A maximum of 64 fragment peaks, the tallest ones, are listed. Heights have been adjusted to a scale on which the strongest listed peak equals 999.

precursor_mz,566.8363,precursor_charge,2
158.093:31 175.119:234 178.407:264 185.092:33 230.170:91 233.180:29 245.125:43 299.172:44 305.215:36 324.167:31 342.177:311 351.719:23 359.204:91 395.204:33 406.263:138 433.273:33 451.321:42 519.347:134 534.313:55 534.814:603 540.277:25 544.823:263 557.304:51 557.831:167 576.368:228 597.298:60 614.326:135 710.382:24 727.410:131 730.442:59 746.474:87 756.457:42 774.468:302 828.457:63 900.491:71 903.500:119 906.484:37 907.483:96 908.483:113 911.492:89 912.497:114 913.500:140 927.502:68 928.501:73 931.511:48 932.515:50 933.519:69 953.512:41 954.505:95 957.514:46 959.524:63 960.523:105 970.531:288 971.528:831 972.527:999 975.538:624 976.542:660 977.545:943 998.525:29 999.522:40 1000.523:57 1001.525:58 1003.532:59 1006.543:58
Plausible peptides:
1. (+304.21)-TLGPTPSR 99%
Theoretical neutral mass: 1131.6573 Da
Mass error: +0.7 ppm
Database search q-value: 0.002
Neutral mass: 1131.658 Da
Termini: one end was not made by the enzyme
Labelled peaks: 158.09 -> y1-NH3 | 175.12 -> y1 | 245.13 -> y2-NH3 | 305.22 -> tag ion | 342.18 -> y3-NH3 | 359.20 -> y3 | 406.26 -> b1 | 519.35 -> b2 | 540.28 -> y5-NH3 | 557.30 -> y5 | 557.83 -> parent-H2O++ | 576.37 -> b3 | 597.30 -> y6-NH3 | 614.33 -> y6 | 710.38 -> y7-NH3 | 727.41 -> y7 | 746.47 -> a5 | 756.46 -> b5-H2O | 774.47 -> b5

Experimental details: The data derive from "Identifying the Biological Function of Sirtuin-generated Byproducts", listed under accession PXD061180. In terms of species, the sample is from Homo sapiens. Conditions of this sample: strain: HCT116; material: cell lysate; extract: soluble fraction after 48-58 °C heat gradient; multiplexed treatments: water control, O-acetyl-ADP-ribose, ADP-ribose, nicotinamide, NAD, AMP (1 mM each). Protease for the digest: trypsin. Fragmentation was carried out by HCD, with Orbitrap Fusion Lumos as the instrument.